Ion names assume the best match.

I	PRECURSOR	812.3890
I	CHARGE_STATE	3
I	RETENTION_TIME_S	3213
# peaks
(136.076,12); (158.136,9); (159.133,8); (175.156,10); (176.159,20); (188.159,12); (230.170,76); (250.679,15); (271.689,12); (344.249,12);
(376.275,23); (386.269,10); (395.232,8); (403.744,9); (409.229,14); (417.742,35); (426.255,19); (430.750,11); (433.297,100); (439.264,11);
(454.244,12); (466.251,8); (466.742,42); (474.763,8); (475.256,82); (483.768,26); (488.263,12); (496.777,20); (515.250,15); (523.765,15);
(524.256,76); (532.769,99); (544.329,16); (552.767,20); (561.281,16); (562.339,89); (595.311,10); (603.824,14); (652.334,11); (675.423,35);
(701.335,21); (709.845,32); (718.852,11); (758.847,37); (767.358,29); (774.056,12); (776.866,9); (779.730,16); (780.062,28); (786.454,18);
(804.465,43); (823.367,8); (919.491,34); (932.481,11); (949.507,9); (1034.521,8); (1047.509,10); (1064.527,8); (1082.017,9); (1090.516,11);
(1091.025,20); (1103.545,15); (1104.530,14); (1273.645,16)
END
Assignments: y1+ +K(tmt) 376.275; y2+ +G 433.297; y3+ +E 562.339; y4+ +I 675.423; y5+ +E 804.465; y6+ +D 919.491; y7+ +D 1034.521; b1+ +(tmt)-R 386.269; b2++ +R 271.689; b4++ +YE 417.742; b5+ +D 949.507; b5++ 475.256; b6+ +D 1064.527; b6++ 532.769; b7++ +G 561.281; y3-H2O+ 544.329; y5-H2O+ 786.454; y10-H3PO4+ 1273.645; b4-NH3++ 409.229; b5-NH3+ 932.481; b5-H2O++ 466.251; b5-NH3++ 466.742; b6-NH3+ 1047.509; b6-H2O++ 523.765; b6-NH3++ 524.256; b7-H2O+ 1103.545; b7-NH3+ 1104.530; b7-NH3++ 552.767; b9-H3PO4++ 652.334; b10-H3PO4++ 709.845; b11-H3PO4++ 767.358; parent-H3PO4+++ 779.730; imm. Y 136.076; intact tag 230.170; parent-H3PO4+++ 13C 780.062
Top hit: (tmt)-RRYEDDGIS(ph)DDEIEGK(tmt)
Assignment confidence: confident
Mods: a TMT 6/10/11-plex tag on the N-terminus, phosphorylation on S9 and a TMT 6/10/11-plex tag on K16; Precursor error: +1.3 ppm; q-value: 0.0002; Taxon: Homo sapiens; Precursor neutral mass: 2434.145 Da

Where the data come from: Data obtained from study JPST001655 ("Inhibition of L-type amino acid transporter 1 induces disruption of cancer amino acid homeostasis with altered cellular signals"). The sample was sourced from Homo sapiens. Recorded for this sample: material: biliary tract cancer cells; strain: KKU-100; time: 30 min; extract: Fe(III)-IMAC phosphopeptide enrichment. Peptides were produced with trypsin as the protease. Acquired on Q Exactive.